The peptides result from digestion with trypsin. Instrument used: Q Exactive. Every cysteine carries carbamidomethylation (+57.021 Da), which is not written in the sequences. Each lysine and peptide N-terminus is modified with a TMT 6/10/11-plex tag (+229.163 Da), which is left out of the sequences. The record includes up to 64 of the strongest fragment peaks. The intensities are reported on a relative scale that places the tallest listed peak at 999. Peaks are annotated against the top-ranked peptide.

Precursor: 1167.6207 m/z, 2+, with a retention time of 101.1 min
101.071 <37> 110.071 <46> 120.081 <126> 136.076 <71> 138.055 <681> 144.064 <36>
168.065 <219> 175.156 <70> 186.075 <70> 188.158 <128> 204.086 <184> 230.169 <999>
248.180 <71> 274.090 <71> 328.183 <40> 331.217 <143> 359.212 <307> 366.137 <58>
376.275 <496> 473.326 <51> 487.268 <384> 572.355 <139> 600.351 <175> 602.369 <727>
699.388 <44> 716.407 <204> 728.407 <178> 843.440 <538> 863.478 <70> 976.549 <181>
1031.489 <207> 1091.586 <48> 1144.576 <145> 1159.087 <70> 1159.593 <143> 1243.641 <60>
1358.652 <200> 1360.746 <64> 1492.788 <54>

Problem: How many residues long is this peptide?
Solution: Peptide length = 16 residues.

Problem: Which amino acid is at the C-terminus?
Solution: Lysine [K].

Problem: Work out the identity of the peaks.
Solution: {"immonium Q": 101.071, "immonium F": 120.081, "intact tag": 230.169, "int. LVD": 328.183, "a1": 331.217, "b1": 359.212, "y1": 376.275, "b2": 487.268, "a3": 572.355, "b3": 600.351, "y3": 602.369, "y4-NH3": 699.388, "y4": 716.407, "b4": 728.407, "b5": 843.440, "y5": 863.478, "y6": 976.549, "b7": 1031.489, "y7": 1091.586, "b8": 1144.576, "parent-NH3 2+": 1159.087, "parent-NH3 2+ 13C": 1159.593, "b9": 1243.641, "b10": 1358.652, "y10": 1360.746}

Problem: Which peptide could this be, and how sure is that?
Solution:
- EQLQDMGLVDLFNPEK (0.99)

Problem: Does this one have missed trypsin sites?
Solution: Zero missed sites.

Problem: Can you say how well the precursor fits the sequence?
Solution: From the calculated m/z, 1167.6244, an error of -3.2 ppm follows.

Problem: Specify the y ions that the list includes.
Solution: y1, y3, y4, y5, y6, y7 and y10.

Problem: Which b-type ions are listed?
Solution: b1, b2, b3, b4, b5, b7, b8, b9 and b10.